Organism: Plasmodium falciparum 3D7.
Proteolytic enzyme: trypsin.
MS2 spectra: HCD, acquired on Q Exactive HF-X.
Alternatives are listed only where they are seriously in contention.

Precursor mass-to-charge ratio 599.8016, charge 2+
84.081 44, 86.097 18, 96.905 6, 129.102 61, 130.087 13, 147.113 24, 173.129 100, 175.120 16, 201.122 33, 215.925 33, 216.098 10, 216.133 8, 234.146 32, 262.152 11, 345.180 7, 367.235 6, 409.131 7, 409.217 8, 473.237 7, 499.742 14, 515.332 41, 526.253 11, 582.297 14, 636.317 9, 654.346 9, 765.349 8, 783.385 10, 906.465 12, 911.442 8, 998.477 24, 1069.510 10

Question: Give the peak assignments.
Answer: {"84.08": "imm. K-NH3", "86.10": "imm. L/I", "129.10": "y1-H2O", "130.09": "y1-NH3", "147.11": "y1", "173.13": "a2", "201.12": "b2", "216.10": "int SQ", "216.13": "y2-H2O", "234.15": "y2", "345.18": "y3-H2O", "473.24": "int SQEK", "499.74": "y8(2+)", "526.25": "y4", "654.35": "y5", "783.39": "y6", "911.44": "y7", "998.48": "y8"}

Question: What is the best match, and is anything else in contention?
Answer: SLSQEKYESK (confidence 0.99)

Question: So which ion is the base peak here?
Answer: m/z 173.129 corresponds to a2, i.e. the first 2 residues (SL), charge 1+, minus CO.

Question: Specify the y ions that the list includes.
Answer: y1, y2, y4, y5, y6, y7 and y8.

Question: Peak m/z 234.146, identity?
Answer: The peak at m/z 234.146 is the ion y2, which here means the last 2 residues (SK), charge 1+.

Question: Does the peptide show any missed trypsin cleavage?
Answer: Missed cleavage count: 1; located after K6.